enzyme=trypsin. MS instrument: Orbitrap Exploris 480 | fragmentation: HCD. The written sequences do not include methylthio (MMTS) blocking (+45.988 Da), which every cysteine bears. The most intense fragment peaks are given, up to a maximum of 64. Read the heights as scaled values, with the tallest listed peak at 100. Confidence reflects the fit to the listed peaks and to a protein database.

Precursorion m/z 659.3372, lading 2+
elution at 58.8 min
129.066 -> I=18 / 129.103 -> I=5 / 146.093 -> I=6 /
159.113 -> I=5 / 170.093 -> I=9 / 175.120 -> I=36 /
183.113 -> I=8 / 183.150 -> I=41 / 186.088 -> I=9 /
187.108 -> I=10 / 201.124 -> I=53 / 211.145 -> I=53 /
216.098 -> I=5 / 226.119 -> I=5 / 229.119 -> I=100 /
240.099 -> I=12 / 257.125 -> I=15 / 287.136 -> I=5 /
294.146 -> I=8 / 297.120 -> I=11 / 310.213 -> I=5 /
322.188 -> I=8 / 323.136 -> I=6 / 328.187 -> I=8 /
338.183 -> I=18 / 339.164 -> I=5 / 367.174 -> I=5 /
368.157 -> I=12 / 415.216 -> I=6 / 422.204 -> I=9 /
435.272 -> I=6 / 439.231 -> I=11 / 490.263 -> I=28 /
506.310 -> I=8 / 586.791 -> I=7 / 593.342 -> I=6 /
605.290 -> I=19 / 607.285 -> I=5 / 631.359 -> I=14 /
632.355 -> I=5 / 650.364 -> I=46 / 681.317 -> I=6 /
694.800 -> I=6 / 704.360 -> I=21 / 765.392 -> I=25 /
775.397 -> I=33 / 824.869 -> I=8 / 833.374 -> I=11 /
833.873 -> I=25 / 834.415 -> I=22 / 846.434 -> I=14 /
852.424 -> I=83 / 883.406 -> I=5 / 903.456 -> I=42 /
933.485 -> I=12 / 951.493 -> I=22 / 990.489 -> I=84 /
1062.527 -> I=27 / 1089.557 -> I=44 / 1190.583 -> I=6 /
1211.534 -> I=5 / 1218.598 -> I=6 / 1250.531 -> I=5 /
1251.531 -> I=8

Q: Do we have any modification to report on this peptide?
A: No, none to report.

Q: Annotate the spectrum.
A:
129.066 internal GA
159.113 internal VS-28
175.120 y1
187.108 internal VS
201.124 a2
216.098 internal SGA
229.119 b2
287.136 internal SGAA
328.187 b3
415.216 b4
490.263 y4
605.290 y5
704.360 y6
775.397 y7
846.434 y8
903.456 y9
990.489 y10
1089.557 y11
1218.598 y12

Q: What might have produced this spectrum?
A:
1) VEVSGAAVDSLDR (99%)

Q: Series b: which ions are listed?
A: b2, b3 and b4.

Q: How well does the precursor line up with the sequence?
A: Compared with the calculated m/z (659.3359), the error amounts to +2.0 ppm.